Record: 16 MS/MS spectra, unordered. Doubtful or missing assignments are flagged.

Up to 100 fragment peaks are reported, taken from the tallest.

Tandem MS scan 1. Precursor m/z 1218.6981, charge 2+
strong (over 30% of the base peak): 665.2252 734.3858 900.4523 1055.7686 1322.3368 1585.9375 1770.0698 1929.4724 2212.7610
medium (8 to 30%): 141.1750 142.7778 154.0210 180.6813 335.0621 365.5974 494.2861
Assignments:
y6 734.3858
y15 1585.9375
y17 1770.0698
Candidates, best first:
- LEQGPAAAIGLSLVIGIVM[+15.9949]AEVLR - tentative, 60%

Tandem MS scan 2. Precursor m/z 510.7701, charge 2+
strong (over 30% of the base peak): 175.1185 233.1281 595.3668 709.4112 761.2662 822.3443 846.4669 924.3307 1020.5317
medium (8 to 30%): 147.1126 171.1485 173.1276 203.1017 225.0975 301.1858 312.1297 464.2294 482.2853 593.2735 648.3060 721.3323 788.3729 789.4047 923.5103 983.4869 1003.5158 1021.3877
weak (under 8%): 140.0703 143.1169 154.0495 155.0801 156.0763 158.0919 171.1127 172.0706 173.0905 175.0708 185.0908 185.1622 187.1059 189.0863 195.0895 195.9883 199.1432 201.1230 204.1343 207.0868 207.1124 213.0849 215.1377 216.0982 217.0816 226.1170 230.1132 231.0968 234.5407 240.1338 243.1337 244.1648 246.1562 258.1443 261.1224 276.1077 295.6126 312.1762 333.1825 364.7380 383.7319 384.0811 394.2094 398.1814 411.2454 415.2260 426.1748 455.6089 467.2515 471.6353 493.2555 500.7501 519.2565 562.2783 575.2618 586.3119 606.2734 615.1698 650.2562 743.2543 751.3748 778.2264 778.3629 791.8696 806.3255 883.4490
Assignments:
y1 175.1185
y2 312.1762
y3 411.2454
y4 482.2853
y5 595.3668
y6 709.4112
y7 846.4669
y8^2 467.2515
b2 175.0708
b3 312.1297
b4 426.1748
y1-NH3 158.0919
y7-NH3^2 415.2260
prec 1020.5317
Candidates, best first:
- SSHNLAVHR - firm, 99%

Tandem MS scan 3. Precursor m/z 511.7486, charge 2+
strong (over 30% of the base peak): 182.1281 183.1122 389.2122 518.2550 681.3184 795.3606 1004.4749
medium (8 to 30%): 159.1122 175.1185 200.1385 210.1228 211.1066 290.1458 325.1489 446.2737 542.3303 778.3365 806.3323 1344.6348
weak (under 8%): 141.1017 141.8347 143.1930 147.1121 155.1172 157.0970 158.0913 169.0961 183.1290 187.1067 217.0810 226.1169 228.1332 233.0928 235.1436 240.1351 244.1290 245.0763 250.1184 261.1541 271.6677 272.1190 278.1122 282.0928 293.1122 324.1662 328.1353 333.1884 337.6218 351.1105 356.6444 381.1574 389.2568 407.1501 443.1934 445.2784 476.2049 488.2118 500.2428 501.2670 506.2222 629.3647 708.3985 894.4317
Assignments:
y1 175.1185
y2 290.1458
y3 389.2122
y4 518.2550
y5 681.3184
y6 795.3606
y7 894.4317
b2 228.1332
y1-NH3 158.0913
y4-H2O 500.2428
y6-NH3 778.3365
b2-H2O 210.1228
b2-NH3 211.1066
b3-H2O 324.1662
b3-NH3 325.1489
b4-NH3 488.2118
a2 200.1385
internal NY-CO 250.1184
internal NY 278.1122
internal YE 293.1122
internal VNYE 506.2222
Candidates, best first:
- QVNYEVDR - firm, 99%

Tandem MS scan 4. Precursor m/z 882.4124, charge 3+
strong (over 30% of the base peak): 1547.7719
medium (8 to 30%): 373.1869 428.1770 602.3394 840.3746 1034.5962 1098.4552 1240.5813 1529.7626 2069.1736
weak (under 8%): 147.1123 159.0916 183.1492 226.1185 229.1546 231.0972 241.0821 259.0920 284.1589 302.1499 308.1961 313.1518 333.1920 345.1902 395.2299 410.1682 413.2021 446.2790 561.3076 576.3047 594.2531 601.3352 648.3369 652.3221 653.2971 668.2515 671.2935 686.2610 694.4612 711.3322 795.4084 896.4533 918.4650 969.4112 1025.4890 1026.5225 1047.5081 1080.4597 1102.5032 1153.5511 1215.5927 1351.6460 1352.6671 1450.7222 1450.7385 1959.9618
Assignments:
y1 147.1123
y2 333.1920
y3 446.2790
y4 561.3076
y5 648.3369
y6 795.4084
y7 896.4533
y8 1025.4890
y9 1153.5511
y10 1240.5813
y12 1450.7222
y13 1547.7719
y17 1959.9618
b2 259.0920
b6 686.2610
b9 969.4112
b10 1098.4552
y13-H2O 1529.7626
b2-H2O 241.0821
b6-H2O 668.2515
b10-H2O 1080.4597
a2 231.0972
internal PQ 226.1185
internal PSV 284.1589
internal PPL 308.1961
internal PQS 313.1518
internal PPLS 395.2299
internal PSVE 413.2021
internal PQSD 428.1770
immonium W 159.0916
Candidates, best first:
- EEPQSDPSVEPPLSQETFSDLWK - firm, 99%

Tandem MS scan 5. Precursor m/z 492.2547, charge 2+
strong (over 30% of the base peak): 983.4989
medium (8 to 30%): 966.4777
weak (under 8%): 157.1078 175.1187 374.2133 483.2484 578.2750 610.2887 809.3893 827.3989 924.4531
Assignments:
y1 175.1187
y4 374.2133
y9 827.3989
b6 610.2887
b9 809.3893
y1-H2O 157.1078
prec-H2O^2 483.2484
prec 983.4989
Candidates, best first:
- RPSGPDGAAR - good, 90%

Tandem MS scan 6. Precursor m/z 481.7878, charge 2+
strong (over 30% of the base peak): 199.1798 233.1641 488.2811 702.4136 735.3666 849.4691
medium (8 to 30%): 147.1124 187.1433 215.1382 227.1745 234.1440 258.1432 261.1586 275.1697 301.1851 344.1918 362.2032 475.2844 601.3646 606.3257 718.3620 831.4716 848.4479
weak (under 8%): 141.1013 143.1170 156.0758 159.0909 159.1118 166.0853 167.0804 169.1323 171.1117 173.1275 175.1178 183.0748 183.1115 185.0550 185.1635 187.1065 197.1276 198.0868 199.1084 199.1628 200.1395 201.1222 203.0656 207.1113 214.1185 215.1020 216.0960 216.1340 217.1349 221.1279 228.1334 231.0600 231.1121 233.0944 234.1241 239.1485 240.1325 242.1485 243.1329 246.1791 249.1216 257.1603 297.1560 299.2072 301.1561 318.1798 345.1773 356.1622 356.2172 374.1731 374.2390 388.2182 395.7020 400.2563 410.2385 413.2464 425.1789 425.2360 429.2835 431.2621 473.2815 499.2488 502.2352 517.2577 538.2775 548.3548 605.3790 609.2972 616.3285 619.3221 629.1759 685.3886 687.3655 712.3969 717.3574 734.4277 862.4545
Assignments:
y1 147.1124
y2 275.1697
y3 374.2390
y4 431.2621
y4^2 216.1340
y5 488.2811
y6 601.3646
y6^2 301.1851
y7 702.4136
y8 849.4691
b2 261.1586
b3 362.2032
b4 475.2844
y2-H2O 257.1603
y2-NH3 258.1432
y4-H2O 413.2464
y7-NH3 685.3886
y8-H2O 831.4716
b3-H2O 344.1918
a2 233.1641
internal IG-CO 143.1170
internal IG 171.1117
internal TI-CO 187.1433
internal TI-H2O 197.1276
internal VQ-CO 200.1395
internal GGV 214.1185
internal TI 215.1382
internal FT-CO 221.1279
internal VQ 228.1334
internal FT-H2O 231.1121
internal FT 249.1216
Candidates, best first:
- LFTIGGVQK - firm, 99%

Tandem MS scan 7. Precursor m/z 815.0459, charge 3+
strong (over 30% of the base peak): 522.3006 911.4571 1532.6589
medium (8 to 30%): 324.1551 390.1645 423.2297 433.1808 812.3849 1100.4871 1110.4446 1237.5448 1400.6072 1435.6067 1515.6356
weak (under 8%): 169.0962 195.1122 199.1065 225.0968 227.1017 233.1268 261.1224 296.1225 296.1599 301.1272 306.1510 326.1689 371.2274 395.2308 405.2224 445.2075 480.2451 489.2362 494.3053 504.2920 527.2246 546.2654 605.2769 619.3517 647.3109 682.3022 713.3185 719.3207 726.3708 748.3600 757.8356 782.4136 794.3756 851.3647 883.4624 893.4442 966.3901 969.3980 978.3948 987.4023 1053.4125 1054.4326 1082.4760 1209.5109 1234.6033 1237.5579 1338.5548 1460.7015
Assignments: none made
Candidates, best first: unknown

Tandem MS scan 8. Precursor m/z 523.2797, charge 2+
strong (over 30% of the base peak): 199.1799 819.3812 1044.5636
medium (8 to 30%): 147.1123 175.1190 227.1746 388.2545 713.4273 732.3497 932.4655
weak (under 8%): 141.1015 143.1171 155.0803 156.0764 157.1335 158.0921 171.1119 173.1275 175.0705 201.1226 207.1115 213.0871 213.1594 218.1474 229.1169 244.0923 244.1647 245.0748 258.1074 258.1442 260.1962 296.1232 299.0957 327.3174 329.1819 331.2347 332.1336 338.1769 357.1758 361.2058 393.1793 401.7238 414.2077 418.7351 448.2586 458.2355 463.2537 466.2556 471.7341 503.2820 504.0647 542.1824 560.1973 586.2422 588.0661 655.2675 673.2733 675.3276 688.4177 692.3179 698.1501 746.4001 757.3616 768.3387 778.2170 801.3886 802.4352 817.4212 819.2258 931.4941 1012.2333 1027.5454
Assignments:
y1 147.1123
y2 218.1474
y6 732.3497
y7 819.3812
y8 932.4655
b2 227.1746
y2-NH3 201.1226
y3-H2O 329.1819
a2 199.1799
internal EQ 258.1074
Candidates, best first:
- LLSEQQEAK - tentative, 60%

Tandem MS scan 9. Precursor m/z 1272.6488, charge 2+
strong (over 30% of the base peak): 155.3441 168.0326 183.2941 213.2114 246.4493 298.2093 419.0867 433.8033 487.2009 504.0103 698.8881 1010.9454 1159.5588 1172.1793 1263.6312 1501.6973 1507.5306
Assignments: none made
Candidates, best first: not identified

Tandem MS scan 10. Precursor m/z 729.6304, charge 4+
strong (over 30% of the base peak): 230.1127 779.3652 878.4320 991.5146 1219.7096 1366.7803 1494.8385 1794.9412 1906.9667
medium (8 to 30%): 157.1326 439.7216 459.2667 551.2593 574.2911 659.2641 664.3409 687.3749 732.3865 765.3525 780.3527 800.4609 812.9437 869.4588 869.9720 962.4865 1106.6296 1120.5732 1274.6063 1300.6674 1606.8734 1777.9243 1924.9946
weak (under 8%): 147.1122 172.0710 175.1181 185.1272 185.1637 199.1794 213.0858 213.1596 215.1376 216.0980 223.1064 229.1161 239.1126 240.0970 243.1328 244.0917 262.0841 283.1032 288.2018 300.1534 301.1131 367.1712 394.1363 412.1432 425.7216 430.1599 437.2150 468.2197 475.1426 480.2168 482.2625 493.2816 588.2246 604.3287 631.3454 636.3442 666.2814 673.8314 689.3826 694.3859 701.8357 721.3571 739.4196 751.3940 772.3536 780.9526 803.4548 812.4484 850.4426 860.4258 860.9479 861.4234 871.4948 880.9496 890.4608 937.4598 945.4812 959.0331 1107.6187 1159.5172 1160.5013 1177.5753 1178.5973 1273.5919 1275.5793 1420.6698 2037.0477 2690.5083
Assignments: none made
Candidates, best first: no peptide assigned

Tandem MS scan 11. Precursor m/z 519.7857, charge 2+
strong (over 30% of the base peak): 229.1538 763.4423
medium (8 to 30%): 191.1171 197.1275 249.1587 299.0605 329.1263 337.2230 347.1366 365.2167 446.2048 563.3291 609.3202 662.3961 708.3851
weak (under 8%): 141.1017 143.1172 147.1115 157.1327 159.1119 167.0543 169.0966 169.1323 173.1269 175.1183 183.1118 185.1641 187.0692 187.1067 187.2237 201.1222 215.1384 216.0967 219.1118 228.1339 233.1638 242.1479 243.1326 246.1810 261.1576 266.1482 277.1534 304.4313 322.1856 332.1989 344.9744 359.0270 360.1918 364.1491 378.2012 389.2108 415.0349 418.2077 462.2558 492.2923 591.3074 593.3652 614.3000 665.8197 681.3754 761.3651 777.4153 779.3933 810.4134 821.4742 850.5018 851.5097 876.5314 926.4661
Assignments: none made
Candidates, best first: unknown

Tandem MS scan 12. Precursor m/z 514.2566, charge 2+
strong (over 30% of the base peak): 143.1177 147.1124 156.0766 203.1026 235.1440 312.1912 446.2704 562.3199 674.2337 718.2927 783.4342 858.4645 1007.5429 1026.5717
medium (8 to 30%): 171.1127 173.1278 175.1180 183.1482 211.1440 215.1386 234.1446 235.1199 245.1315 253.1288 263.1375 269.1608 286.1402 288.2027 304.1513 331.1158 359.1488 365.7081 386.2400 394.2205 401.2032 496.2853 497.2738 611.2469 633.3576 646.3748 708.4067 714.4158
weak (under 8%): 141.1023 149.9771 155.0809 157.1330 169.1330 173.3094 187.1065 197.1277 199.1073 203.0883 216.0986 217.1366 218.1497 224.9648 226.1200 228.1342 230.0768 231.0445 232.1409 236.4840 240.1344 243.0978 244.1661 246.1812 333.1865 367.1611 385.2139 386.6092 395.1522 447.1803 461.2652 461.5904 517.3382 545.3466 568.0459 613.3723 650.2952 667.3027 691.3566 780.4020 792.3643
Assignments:
y1 147.1124
y2 234.1446
y4 461.2652
y5 562.3199
y6 633.3576
y7^2 365.7081
y8^2 394.2205
b4 395.1522
y8-H2O^2 385.2139
a4 367.1611
Candidates, best first:
- [-17.0265]-QEGPATQVSK - fair, 80%

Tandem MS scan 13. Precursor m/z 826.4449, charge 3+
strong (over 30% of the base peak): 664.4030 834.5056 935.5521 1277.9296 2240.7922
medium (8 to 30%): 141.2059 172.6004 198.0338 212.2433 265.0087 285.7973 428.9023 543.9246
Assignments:
y6 664.4030
y8 834.5056
y9 935.5521
Candidates, best first:
- YEPLGLDAAGIEEAITAVGSFILK - tentative, 60%

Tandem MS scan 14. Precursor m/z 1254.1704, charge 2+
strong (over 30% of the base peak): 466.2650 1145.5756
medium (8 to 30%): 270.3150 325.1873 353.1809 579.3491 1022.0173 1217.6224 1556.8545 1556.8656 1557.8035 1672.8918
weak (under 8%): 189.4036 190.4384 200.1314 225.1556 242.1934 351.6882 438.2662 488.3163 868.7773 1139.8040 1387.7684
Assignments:
y4 488.3163
y10 1145.5756
y14 1556.8656
b4 353.1809
b5 466.2650
b6 579.3491
a4 325.1873
Candidates, best first:
- [-17.0265]-QGALLLEQDGIIKPWMGGEISLR - good, 90%

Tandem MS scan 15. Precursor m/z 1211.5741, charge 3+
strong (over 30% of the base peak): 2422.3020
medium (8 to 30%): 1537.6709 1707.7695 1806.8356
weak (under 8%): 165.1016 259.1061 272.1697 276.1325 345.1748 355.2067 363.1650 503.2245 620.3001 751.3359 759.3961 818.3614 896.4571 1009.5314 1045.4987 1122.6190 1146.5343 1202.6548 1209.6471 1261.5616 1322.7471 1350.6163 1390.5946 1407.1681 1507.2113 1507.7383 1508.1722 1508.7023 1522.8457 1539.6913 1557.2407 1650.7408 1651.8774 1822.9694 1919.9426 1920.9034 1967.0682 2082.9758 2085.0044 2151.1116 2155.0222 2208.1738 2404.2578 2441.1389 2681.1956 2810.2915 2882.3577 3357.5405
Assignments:
y3 355.2067
y21 2441.1389
y25 2882.3577
y26^2 1507.2113
y30 3357.5405
b2 276.1325
b3 363.1650
b6 620.3001
b7 751.3359
y23-NH3 2681.1956
b2-NH3 259.1061
b5-H2O 503.2245
b10-H2O 1045.4987
Candidates, best first:
- FQSSAVMALQEAC[+58.0055]ESYLVGLFEDTNLC[+58.0055]VIHAK - tentative, 60%

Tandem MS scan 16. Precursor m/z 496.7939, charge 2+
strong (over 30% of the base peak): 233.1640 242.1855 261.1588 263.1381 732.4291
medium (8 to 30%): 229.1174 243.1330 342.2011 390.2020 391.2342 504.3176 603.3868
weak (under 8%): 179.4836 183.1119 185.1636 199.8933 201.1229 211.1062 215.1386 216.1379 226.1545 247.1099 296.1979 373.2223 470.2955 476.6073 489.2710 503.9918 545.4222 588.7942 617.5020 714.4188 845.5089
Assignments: none made
Candidates, best first: unassigned

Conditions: The biological source of the sample is Homo sapiens. The study develops a BioID proximity-labelling design for endogenous p53 in which a T2A-BirA* module is knocked into the TP53 locus and a base editor converts T2A cleavage into a p53-BirA* fusion, giving isogenic control and bait populations. Endogenous-design samples are compared with forced overexpression of p53-BirA* and parental controls by label-free quantification after doxorubicin treatment, in biological triplicate. Cleaved with trypsin. The data come from Q Exactive. Multiply charged fragments may be listed at their singly charged m/z, since the data were charge-deconvoluted.